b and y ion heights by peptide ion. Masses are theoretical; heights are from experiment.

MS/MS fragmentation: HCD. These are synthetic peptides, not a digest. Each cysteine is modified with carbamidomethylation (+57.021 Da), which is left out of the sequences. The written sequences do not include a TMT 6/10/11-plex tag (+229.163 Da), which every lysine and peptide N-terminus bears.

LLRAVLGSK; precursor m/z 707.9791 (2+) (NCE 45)
343.254 [999] = b1
456.338 [494] = b2
520.329 [423] = y3
633.413 [353] = y4
612.439 [329] = b3
376.276 [294] = y1
803.519 [235] = y6
732.482 [165] = y5
463.308 [153] = y2
1039.682 [94] = b8
683.477 [82] = b4
782.545 [71] = b5
952.651 [59] = b7
536.856 [47] = y8^2+
895.629 [47] = b6
480.314 [35] = y7^2+
1072.704 [35] = y8
959.620 [24] = y7

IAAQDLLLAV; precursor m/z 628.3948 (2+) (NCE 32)
728.414 [999] = b5
841.498 [949] = b6
954.582 [599] = b7
842.498 [270] = y8
189.123 [110] = y2
485.328 [60] = b3
414.291 [50] = b2
613.387 [50] = b4
1067.666 [50] = b8
302.207 [30] = y3
118.086 [20] = y1
343.254 [20] = b1
415.292 [10] = y4

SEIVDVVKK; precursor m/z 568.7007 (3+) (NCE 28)
466.339 [999] = y4^2+
773.424 [230] = b5
573.387 [70] = y6^2+
629.929 [70] = y7^2+
376.276 [60] = y1
446.245 [60] = b2
664.913 [60] = b8^2+
367.270 [40] = y2^2+
416.805 [40] = y3^2+
523.852 [40] = y5^2+
694.450 [40] = y8^2+
317.202 [30] = b1
559.329 [30] = b3
658.397 [10] = b4
733.534 [10] = y2
872.493 [10] = b6

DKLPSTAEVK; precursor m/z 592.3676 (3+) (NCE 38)
408.273 [999] = b3^2+
586.358 [899] = b7^2+
650.879 [789] = b8^2+
376.276 [719] = y1
351.731 [579] = b2^2+
475.344 [509] = y2
960.556 [500] = y7
500.316 [410] = b5^2+
604.387 [410] = y3
550.839 [370] = b6^2+
675.424 [370] = y4
345.197 [350] = b1
715.953 [280] = y9^2+
456.800 [190] = b4^2+
700.414 [190] = b9^2+
776.472 [180] = y5
815.539 [150] = b3
702.455 [130] = b2
863.504 [130] = y6
480.782 [70] = y7^2+
1073.640 [50] = y8
1300.751 [30] = b8
999.624 [20] = b5
1171.709 [20] = b7
1399.820 [20] = b9

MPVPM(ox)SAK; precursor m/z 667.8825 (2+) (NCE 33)
361.211 [999] = b1
557.332 [387] = b3
389.720 [354] = y5^2+
778.433 [290] = y5
974.554 [290] = y7
376.276 [97] = y1
534.345 [97] = y3
447.313 [64] = y2
458.263 [64] = b2
487.781 [64] = y7^2+

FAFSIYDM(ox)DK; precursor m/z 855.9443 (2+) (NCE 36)
376.276 [999] = y1
448.276 [629] = b2
377.239 [559] = b1
682.376 [539] = b4
595.344 [430] = b3
1073.551 [430] = b7
795.460 [330] = b5
491.303 [160] = y2
958.524 [150] = b6
638.338 [100] = y3
916.428 [60] = y5
1116.544 [50] = y7
753.365 [40] = y4
1263.613 [30] = y8
1334.650 [30] = y9
1029.512 [20] = y6

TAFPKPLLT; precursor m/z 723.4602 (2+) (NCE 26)
663.931 [999] = b8^2+
607.389 [400] = b7^2+
549.323 [340] = b3
502.321 [320] = b5^2+
897.597 [230] = y6
402.255 [150] = b2
331.218 [110] = b1
1044.666 [80] = y7
1115.703 [70] = y8
443.286 [50] = y4
1003.634 [40] = b5
550.847 [20] = b6^2+
646.376 [20] = b4
800.544 [10] = y5

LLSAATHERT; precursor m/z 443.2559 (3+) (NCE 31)
542.268 [999] = y4
614.407 [979] = b4
271.638 [789] = y4^2+
543.370 [689] = b3
405.209 [609] = y3
643.316 [609] = y5
685.445 [579] = b5
322.162 [450] = y5^2+
456.338 [370] = b2
714.353 [280] = y6
343.254 [240] = b1
357.680 [180] = y6^2+
786.492 [170] = b6
276.167 [140] = y2
393.199 [80] = y7^2+
785.390 [60] = y7
872.422 [50] = y8
436.715 [40] = y8^2+
493.257 [40] = y9^2+
462.279 [30] = b7^2+
120.066 [20] = y1
526.801 [20] = b8^2+
985.506 [20] = y9

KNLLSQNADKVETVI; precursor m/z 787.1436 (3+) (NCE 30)
464.323 [999] = b4^2+
721.922 [845] = b9^2+
628.890 [691] = b7^2+
507.839 [538] = b5^2+
571.869 [538] = b6^2+
407.781 [461] = b3^2+
664.409 [461] = b8^2+
917.587 [307] = y6
1103.651 [307] = y8
1014.606 [230] = b12^2+
231.170 [154] = y2
900.551 [154] = b10^2+
950.085 [154] = b11^2+
1032.614 [154] = y7
1065.130 [154] = b13^2+
1217.694 [154] = y9
351.239 [77] = b2^2+
927.639 [77] = b4
1432.785 [77] = y11

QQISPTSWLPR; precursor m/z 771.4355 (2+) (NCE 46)
486.287 [999] = b2
358.229 [879] = b1
686.403 [559] = b4
272.172 [529] = y2
599.371 [450] = b3
175.119 [430] = y1
856.468 [110] = y7
385.256 [90] = y3
884.504 [90] = b6
971.536 [90] = b7
1056.584 [40] = y9
759.415 [30] = y6
1184.642 [30] = y10

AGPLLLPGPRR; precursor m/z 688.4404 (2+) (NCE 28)
175.119 [999] = y1
1201.762 [519] = b10
794.534 [460] = b6
681.450 [450] = b5
601.385 [260] = b10^2+
301.207 [240] = b1
358.229 [190] = b2
568.366 [190] = b4
582.347 [160] = y5
1075.673 [140] = y10
1018.652 [70] = y9
695.431 [50] = y6
948.608 [50] = b8
1045.661 [50] = b9
538.340 [30] = y10^2+
808.515 [30] = y7
428.273 [20] = y3
455.282 [20] = b3
509.830 [20] = y9^2+
891.586 [10] = b7